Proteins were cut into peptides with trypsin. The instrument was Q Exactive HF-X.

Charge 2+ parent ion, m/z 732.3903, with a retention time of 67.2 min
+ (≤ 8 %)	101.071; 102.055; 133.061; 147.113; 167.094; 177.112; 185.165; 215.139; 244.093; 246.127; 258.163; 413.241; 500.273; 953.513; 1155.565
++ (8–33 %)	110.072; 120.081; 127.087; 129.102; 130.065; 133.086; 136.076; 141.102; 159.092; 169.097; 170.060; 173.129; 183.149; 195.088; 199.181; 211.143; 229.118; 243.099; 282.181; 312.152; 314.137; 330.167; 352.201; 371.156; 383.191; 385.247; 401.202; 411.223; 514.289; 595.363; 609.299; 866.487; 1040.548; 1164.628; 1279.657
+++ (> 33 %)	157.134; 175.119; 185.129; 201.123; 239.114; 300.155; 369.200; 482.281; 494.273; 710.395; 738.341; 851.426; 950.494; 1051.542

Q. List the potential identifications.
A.
1. AIN(deam)ITVIEN(deam)GYVR (0.99)

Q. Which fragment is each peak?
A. [(300.155, "b3"), (1051.542, "y9"), (851.426, "y7"), (157.134, "a2"), (494.273, "y4"), (950.494, "y8"), (738.341, "y6"), (201.123, "internal TV"), (185.129, "b2"), (175.119, "y1"), (1279.657, "y11"), (136.076, "immonium Y"), (609.299, "y5"), (229.118, "internal IN(deam)"), (1164.628, "y10"), (330.167, "internal N(deam)IT"), (385.247, "a4"), (173.129, "internal TV-CO"), (514.289, "b5"), (413.241, "b4"), (215.139, "internal IT"), (102.055, "immonium E")]

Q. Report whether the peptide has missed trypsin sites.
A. Missed cleavages: none.

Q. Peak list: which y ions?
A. y1, y4, y5, y6, y7, y8, y9, y10 and y11.

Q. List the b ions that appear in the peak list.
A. b2, b3, b4 and b5.